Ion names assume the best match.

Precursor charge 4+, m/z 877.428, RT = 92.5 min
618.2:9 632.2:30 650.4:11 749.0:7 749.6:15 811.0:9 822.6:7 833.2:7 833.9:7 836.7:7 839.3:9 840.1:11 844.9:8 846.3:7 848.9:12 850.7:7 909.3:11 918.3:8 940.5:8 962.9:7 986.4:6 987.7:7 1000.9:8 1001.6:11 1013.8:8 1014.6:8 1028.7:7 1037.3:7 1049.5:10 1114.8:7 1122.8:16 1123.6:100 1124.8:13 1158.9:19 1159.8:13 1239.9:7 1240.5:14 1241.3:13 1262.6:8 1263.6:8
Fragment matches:
* 1000.9 = y17++
* 1158.9 = y20++
* 1240.5 = y21++
* 1028.7 = b9
* 1262.6 = b11
* 632.2 = b11++
* 1263.6 = b11 isotope
Proposed peptide: DTRAKLDDIYAPFTNEEESSKFKEMLTKAE
Confidence: toss-up
Other candidates: none
Precursor neutral mass: 3505.683 Da

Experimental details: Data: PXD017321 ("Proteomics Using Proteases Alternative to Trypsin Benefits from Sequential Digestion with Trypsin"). Species of origin: Schizosaccharomyces pombe OY26. Sample conditions: strain: oy26; material: whole cell lysate; extract: in-gel digest with AspN. The protein sample was treated with Asp-N for digestion. Acquired on LTQ Orbitrap Elite with CID. Fragment tolerance: 0.5 m/z.